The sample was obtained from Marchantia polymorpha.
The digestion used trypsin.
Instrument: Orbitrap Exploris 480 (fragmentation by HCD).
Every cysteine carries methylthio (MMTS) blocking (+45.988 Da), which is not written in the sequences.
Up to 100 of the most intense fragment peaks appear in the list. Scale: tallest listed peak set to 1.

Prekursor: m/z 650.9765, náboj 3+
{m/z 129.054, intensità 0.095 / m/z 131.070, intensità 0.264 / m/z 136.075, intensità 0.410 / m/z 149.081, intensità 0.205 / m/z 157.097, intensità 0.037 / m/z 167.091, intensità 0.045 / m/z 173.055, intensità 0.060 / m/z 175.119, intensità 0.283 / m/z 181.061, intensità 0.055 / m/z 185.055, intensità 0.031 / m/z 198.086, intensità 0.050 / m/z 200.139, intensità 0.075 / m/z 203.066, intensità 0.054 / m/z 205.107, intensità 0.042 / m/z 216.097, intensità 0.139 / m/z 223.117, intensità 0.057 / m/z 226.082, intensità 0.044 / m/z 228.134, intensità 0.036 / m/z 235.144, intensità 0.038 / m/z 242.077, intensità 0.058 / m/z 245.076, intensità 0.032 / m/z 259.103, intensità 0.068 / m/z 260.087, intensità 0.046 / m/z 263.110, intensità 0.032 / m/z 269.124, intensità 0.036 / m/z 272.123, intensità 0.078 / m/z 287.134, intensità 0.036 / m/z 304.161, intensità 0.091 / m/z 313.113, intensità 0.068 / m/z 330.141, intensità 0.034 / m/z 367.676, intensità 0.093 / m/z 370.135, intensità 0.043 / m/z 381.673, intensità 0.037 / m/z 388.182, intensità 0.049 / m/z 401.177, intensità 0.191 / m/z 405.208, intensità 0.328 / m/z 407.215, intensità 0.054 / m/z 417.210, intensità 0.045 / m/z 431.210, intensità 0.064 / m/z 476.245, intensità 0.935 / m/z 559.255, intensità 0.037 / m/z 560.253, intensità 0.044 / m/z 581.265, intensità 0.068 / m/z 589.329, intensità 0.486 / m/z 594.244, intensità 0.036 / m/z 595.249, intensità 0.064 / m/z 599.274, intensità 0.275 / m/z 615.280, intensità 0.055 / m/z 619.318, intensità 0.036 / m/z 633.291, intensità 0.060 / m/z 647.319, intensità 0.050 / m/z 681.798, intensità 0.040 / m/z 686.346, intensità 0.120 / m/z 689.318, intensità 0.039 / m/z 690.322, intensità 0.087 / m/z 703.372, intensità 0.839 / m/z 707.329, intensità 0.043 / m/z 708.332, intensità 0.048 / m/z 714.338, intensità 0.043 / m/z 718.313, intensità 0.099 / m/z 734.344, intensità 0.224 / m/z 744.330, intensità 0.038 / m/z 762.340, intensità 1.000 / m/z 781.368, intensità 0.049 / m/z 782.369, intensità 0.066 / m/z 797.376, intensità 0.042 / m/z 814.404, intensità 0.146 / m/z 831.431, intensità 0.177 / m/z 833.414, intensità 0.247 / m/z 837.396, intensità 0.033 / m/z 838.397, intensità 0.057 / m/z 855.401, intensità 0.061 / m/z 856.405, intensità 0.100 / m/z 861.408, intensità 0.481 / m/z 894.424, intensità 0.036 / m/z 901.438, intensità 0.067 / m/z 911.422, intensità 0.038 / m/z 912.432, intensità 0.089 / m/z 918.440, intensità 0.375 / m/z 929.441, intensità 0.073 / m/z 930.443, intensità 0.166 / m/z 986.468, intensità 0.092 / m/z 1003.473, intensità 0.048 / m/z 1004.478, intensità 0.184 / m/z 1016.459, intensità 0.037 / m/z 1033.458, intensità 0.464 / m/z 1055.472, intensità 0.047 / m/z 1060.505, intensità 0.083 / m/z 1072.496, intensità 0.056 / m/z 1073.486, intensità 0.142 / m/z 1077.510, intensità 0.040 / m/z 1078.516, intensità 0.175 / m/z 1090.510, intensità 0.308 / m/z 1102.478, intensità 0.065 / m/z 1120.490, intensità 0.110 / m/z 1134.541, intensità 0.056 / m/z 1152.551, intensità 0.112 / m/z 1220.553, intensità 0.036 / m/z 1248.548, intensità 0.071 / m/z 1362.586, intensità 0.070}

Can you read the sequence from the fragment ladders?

Precursor at m/z 650.9765 and 3+, hence neutral mass 1949.908 Da.

y ladder from the C-terminus, baseline water + proton = 19.018:
y1 175.119: +156.101 = R
y2 304.161: +129.042 = E
y3 405.208: +101.047 = T
y4 476.245: +71.037 = A
y5 589.329: +113.084 = L/I
y6 703.372: +114.043 = N
y7 831.431: +128.059 = Q
y ion 1090.510: +259.079 = a stretch of undetermined residues
From the last y ion up to MH+: 860.40 = a stretch of undetermined residues

Here is the b series, read from the N-terminus and starting from a proton (1.007):
b2 245.076: +244.069 = perhaps D + E, or M(+15.99) + P (order unknown)
b3 401.177: +156.101 = R
b5 599.274: +198.097 = perhaps P + T (order unknown)
b6 762.340: +163.066 = Y
b7 861.408: +99.068 = V
b9 1033.458: +172.050 = perhaps D + G (order unknown)
b10 1120.490: +87.032 = S
b11 1248.548: +128.058 = Q
b12 1362.586: +114.038 = N

Together the steps give <244.069>R<198.097>YV<172.050>SQNLATER, with each open stretch written as its mass. Any L could be I.

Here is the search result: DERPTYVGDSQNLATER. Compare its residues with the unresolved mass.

DE weighs 244.070, for the gap of 244.069.
PT weighs 198.100, for the gap of 198.097.
GD weighs 172.048, for the gap of 172.050.
Calculated mass 1949.908 Da; observed 1949.908 Da.

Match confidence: very strong
Fragment matches: 136.075 = immonium Y; 157.097 = int. VG; 173.055 = int. GD; 175.119 = y1; 185.055 = int. DS-H2O; 198.086 = int. SQ-H2O; 200.139 = int. NL-CO; 203.066 = int. DS; 216.097 = int. SQ; 228.134 = int. NL; 242.077 = int. GDS-H2O; 245.076 = b2; 260.087 = int. GDS; 272.123 = int. VGD; 287.134 = y2-NH3; 304.161 = y2; 330.141 = int. SQN; 381.673 = b6++; 388.182 = y3-NH3; 401.177 = b3; 405.208 = y3; 407.215 = y7-H2O++; 431.210 = b7++; 476.245 = y4; 581.265 = b5-H2O; 589.329 = y5; 599.274 = b5; 633.291 = int. PTYVGD; 681.798 = b12++; 686.346 = y6-NH3; 703.372 = y6; 734.344 = a6; 744.330 = b6-H2O; 762.340 = b6; 814.404 = y7-NH3; 831.431 = y7; 833.414 = a7; 861.408 = b7; 901.438 = y8-NH3; 1016.459 = y9-NH3; 1033.458 = b9; 1072.496 = y10-H2O; 1073.486 = y10-NH3; 1090.510 = y10; 1102.478 = b10-H2O; 1120.490 = b10; 1220.553 = a11; 1248.548 = b11; 1362.586 = b12